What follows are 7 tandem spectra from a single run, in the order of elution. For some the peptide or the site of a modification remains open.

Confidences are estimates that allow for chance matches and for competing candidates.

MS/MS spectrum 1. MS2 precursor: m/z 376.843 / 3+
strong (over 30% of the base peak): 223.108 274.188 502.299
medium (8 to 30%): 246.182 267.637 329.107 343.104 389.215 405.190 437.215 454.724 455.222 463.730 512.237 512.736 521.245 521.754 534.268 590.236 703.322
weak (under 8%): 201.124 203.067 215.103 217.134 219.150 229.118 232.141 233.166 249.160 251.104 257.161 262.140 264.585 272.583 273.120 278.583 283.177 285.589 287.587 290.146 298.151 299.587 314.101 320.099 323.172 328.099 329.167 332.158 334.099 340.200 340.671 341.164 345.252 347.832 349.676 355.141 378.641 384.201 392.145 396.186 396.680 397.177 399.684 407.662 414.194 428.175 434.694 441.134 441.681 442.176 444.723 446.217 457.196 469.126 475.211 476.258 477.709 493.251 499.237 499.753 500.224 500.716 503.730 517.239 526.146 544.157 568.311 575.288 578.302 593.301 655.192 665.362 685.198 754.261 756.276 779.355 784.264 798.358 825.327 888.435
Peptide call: SDVESEVVVK with a calcium ion in place of two protons (+37.947 Da) (unlocalised)
Estimated confidence: toss-up
Lower-ranked matches: none
Peak identities: y2 at 246.182 | y3 at 345.252 | y7^2 at 414.194 | y8^2 at 463.730 | y9^2 at 521.245 | y9^3 at 347.832 | b2 at 203.067 | b4 at 469.126 | b6 at 685.198 | b7 at 784.264 | y7-18^2 at 405.190 | y8-18^2 at 454.724 | y8-17^2 at 455.222 | y9-18^2 at 512.237 | y9-17^2 at 512.736 | a4 at 441.134 | a7 at 756.276

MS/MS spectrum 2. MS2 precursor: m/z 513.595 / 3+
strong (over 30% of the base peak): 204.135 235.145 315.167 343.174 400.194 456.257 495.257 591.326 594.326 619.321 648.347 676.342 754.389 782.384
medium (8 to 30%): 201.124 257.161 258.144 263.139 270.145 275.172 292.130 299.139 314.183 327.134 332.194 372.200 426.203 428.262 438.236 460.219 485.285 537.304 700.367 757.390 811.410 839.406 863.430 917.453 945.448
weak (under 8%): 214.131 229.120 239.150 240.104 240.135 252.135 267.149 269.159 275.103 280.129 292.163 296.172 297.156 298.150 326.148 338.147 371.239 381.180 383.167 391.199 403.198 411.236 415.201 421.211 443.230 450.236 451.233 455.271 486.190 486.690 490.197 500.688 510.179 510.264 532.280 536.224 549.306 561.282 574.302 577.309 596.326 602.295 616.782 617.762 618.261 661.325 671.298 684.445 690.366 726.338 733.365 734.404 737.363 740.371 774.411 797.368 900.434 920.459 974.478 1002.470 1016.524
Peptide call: none found

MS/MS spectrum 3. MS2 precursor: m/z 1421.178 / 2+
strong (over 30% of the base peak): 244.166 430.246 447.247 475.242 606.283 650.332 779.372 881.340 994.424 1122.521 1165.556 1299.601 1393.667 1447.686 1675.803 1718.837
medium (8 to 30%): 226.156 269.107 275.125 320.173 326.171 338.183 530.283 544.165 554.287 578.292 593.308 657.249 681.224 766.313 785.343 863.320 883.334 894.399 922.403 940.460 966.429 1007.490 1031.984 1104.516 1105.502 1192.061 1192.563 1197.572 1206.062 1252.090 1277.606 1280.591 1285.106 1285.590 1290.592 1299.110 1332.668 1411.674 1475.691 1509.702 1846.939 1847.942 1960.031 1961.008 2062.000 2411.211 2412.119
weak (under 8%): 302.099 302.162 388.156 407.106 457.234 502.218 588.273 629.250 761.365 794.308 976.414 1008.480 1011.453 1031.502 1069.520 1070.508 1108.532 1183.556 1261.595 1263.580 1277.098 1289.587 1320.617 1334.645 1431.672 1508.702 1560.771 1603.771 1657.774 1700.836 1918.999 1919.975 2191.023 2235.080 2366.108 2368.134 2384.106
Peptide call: LSHHMC[+57.0215]DLKPLDLDGTLDEGYWPK via the M+1 peak
Estimated confidence: near certain
Lower-ranked matches: none
Peak identities: y2 at 244.166 | y3 at 430.246 | y4 at 593.308 | y5 at 650.332 | y6 at 779.372 | y7 at 894.399 | y8 at 1007.490 | y9 at 1108.532 | y10 at 1165.556 | y11 at 1280.591 | y12 at 1393.667 | y13 at 1508.702 | y15 at 1718.837 | y16 at 1846.939 | y17 at 1960.031 | y19 at 2235.080 | y20 at 2366.108 | y20^2 at 1183.556 | y21^2 at 1252.090 | y22^2 at 1320.617 | b3 at 338.183 | b4 at 475.242 | b5 at 606.283 | b6 at 766.313 | b7 at 881.340 | b8 at 994.424 | b9 at 1122.521 | b11 at 1332.668 | b12 at 1447.686 | b13 at 1560.771 | b14 at 1675.803 | b18 at 2062.000 | b18^2 at 1031.502 | b19 at 2191.023 | b21^2 at 1206.062 | b22^2 at 1299.110 | y2-18 at 226.156 | y6-18 at 761.365 | y14-18 at 1603.771 | y15-18 at 1700.836 | b3-18 at 320.173 | b4-18 at 457.234 | b5-18 at 588.273 | b7-18 at 863.320 | b8-18 at 976.414 | b9-18 at 1104.516 | b9-17 at 1105.502 | b14-18 at 1657.774 | b22-17^2 at 1290.592 | a4 at 447.247 | a5 at 578.292 | a8 at 966.429 | precursor-18^2 at 1411.674 | int(HM) at 269.107 | int(HH) at 275.125 | int(DEG) at 302.099 | int(PLD) at 326.171 | int(MC[+57.0215]D) at 407.106 | int(HMC[+57.0215]D) at 544.165 | int(PLDLD) at 554.287 | b22^2 13C at 1299.601 | y13 13C at 1509.702 | y16 13C at 1847.942

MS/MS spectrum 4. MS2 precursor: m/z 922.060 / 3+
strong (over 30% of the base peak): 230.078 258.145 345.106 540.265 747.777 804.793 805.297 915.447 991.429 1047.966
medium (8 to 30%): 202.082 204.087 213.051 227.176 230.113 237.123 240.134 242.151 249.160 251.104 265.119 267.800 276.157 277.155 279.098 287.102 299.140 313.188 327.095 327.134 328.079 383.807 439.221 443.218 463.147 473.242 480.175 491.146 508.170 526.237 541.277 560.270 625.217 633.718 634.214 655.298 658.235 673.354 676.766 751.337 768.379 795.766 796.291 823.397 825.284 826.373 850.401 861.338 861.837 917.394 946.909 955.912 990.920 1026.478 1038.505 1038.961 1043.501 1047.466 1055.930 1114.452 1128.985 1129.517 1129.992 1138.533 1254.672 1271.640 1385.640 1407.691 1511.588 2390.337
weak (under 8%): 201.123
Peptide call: NDDYYLASGDNINDIQFIDTYEK with a calcium ion in place of two protons (+37.947 Da) (unlocalised)
Estimated confidence: very likely
Lower-ranked matches: none
Peak identities: y2 at 276.157 | y3 at 439.221 | y4 at 540.265 | y5 at 655.298 | y6 at 768.379 | y7 at 915.447 | y8 at 1043.501 | y10 at 1271.640 | y11 at 1385.640 | y17^2 at 990.920 | y18^2 at 1047.466 | y19^2 at 1128.985 | b2 at 230.078 | b3 at 345.106 | b4 at 508.170 | y2-18 at 258.145 | y6-17 at 751.337 | y8-17 at 1026.478 | y16-17^2 at 946.909 | y18-17^2 at 1038.961 | b2-17 at 213.051 | b3-18 at 327.095 | b3-17 at 328.079 | b4-17 at 491.146 | a2 at 202.082 | a4 at 480.175 | int(TY-28) at 237.123 | int(IQ) at 242.151 | int(YL-28) at 249.160 | int(DY-28) at 251.104 | int(TY) at 265.119 | int(YL) at 277.155 | int(DY) at 279.098 | int(YY-28) at 299.140 | int(YY) at 327.134 | y18^2 13C at 1047.966

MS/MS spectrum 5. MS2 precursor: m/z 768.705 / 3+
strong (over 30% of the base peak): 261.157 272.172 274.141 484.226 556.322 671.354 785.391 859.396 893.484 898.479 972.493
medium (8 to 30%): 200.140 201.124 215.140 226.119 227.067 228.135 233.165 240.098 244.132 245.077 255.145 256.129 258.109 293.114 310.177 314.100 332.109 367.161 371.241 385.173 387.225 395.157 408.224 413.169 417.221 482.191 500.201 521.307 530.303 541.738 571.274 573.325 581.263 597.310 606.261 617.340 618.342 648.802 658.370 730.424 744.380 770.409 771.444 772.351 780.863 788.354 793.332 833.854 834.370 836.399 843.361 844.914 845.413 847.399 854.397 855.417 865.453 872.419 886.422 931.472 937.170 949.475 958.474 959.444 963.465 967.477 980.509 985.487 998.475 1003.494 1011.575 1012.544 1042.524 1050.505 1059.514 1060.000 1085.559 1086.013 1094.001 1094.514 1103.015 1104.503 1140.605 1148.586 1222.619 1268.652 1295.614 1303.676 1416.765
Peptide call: VSSDNLLVTDEIDSASVLFNK with a calcium ion in place of two protons (+37.947 Da); the site is not settled
Estimated confidence: very likely
Lower-ranked matches: none
Peak identities: y2 at 261.157 | y3 at 408.224 | y4 at 521.307 | y9 at 980.509 | y11 at 1222.619 | y14^2 at 788.354 | y15^2 at 844.914 | y17^2 at 958.474 | y19^2 at 1059.514 | y20^2 at 1103.015 | b3 at 274.141 | y2-17 at 244.132 | y9-17 at 963.465 | y15-17^2 at 836.399 | y17-18^2 at 949.475 | y19-18^2 at 1050.505 | y20-18^2 at 1094.001 | y20-17^2 at 1094.514 | b3-18 at 256.129

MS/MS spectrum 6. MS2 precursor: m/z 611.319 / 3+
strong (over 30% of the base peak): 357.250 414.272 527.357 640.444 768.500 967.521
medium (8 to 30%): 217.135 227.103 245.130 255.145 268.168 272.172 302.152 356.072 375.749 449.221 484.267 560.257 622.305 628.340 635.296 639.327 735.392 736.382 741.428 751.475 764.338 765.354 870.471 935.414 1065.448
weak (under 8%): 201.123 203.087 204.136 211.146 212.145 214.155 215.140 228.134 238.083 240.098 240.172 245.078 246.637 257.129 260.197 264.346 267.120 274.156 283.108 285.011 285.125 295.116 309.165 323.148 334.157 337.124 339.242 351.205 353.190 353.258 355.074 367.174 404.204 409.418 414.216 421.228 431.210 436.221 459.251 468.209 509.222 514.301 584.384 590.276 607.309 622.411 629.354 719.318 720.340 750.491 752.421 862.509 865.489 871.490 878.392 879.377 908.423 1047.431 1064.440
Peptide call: [+57.0215]-FPFWENGEQLIGPLK
Estimated confidence: likely
Lower-ranked matches: none
Peak identities: y2 at 260.197 | y3 at 357.250 | y4 at 414.272 | y5 at 527.357 | y6 at 640.444 | y7 at 768.500 | b2 at 302.152 | b3 at 449.221 | b4 at 635.296 | b5 at 764.338 | b6 at 878.392 | b7 at 935.414 | b8 at 1064.440 | y3-18 at 339.242 | y7-17 at 751.475 | b3-18 at 431.210 | b8-17 at 1047.431 | a2 at 274.156 | a3 at 421.228 | int(PL) at 211.146 | int(PF-28) at 217.135 | int(PF) at 245.130 | int(IGP) at 268.168 | int(FW) at 334.157

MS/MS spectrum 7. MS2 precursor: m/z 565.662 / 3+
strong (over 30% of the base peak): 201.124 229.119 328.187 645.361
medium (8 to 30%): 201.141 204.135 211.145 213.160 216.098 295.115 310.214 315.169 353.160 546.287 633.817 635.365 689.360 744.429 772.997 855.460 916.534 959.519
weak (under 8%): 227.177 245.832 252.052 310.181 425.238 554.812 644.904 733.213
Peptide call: DLVVPLVSQVVD[+57.0215]NLK
Estimated confidence: long shot
Lower-ranked matches: DLVVPLVSQVVDNLK[+57.0215], long shot
Peak identities, assuming the first: y4 at 546.287 | y5 at 645.361 | y6 at 744.429 | y8 at 959.519 | b2 at 229.119 | b3 at 328.187 | y7-17 at 855.460 | b3-18 at 310.181 | a2 at 201.124 | int(PL) at 211.145 | int(LV) at 213.160 | int(SQ) at 216.098 | int(VPL) at 310.214 | int(VSQ) at 315.169

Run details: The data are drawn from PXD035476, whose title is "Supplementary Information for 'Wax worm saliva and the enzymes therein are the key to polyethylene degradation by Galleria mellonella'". Sample origin: Galleria mellonella. Saliva diluted in Tris-Cl/NaCl/DTT/glycerol buffer; tryptic peptides separated on Easy-nLC 1000 with PepMap C18 (15 cm), 60 min gradient; Q Exactive HF, data-dependent top-15 HCD, positive mode; Sequest/Proteome Discoverer search. Conditions of this sample: material: saliva; time: larva; medium: beeswax. Digestion: trypsin. The measurements were made on Q Exactive HF.